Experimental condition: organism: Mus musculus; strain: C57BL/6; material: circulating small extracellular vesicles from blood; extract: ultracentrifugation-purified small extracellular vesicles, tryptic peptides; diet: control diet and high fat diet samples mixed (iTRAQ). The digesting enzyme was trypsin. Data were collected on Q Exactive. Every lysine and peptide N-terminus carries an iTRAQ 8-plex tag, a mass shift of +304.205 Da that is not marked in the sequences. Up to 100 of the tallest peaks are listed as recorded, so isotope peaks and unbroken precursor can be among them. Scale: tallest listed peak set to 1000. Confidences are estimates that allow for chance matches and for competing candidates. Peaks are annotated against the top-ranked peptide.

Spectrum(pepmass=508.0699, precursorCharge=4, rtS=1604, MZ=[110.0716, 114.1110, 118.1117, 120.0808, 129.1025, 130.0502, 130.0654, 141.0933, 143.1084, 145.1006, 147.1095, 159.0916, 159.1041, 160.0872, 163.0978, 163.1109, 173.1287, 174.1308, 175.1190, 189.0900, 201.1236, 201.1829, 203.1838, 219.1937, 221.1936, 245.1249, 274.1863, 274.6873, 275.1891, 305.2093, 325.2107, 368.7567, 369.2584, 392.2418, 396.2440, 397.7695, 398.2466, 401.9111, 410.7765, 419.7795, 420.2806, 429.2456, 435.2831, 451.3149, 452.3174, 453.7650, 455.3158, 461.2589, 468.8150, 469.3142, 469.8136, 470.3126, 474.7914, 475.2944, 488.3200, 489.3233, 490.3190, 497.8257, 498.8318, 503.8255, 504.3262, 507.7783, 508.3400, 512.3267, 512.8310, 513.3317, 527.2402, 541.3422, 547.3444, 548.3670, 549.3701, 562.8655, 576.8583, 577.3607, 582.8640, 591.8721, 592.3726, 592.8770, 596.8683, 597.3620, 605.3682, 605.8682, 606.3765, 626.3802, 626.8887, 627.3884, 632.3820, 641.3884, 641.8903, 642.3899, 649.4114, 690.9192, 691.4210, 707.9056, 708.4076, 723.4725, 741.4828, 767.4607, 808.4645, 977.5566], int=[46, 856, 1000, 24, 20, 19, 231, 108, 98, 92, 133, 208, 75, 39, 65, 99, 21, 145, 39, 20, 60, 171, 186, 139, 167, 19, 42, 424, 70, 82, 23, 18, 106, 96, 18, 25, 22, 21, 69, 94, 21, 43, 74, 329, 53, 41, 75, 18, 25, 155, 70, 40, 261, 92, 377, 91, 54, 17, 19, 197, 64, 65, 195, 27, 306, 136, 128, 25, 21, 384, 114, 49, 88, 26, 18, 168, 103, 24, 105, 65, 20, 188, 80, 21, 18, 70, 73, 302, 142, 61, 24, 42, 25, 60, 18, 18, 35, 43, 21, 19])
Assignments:
* 451.3149 = y_1 +K
* 548.3670 = y_2 +P
* 274.6873 = y_2^2+
* 649.4114 = y_3 +T
* 325.2107 = y_3^2+
* 369.2584 = b_1^2+ +K
* 419.7795 = b_2^2+ +T
* 469.3142 = b_3^2+ +V
* 512.8310 = b_4^2+ +S
* 605.8682 = b_5^2+ +W
* 641.3884 = b_6^2+ +A
* 690.9192 = b_7^2+ +V
* 632.3820 = y_3-NH3
* 410.7765 = b_2-H2O^2+
* 503.8255 = b_4-H2O^2+
* 596.8683 = b_5-H2O^2+
* 597.3620 = b_5-NH3^2+
* 173.1287 = internal TV-CO
* 201.1236 = internal TV
* 159.0916 = Imm-W
* 305.2093 = tag ion
* 114.1110 = reporter
* 118.1117 = reporter
* 275.1891 = y_2^2+ 13C
* 420.2806 = b_2^2+ 13C
* 452.3174 = y_1 13C
* 469.8136 = b_3^2+ 13C
* 470.3126 = b_3^2+ 13C2
* 504.3262 = b_4-H2O^2+ 13C
* 513.3317 = b_4^2+ 13C
* 549.3701 = y_2 13C
* 641.8903 = b_6^2+ 13C
* 642.3899 = b_6^2+ 13C2
* 691.4210 = b_7^2+ 13C
Possible identities:
  KTVSWAVTPK - 99%
Molecular formula: C73[13C]21H157N22[15N]3O23; Monoisotopic mass: 2028.2500 Da; Precursor error: +0.3 ppm; Backbone bonds with an ion: 9 of 9; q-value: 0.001; Observed mass: 2028.250 Da; Order taken from the database: none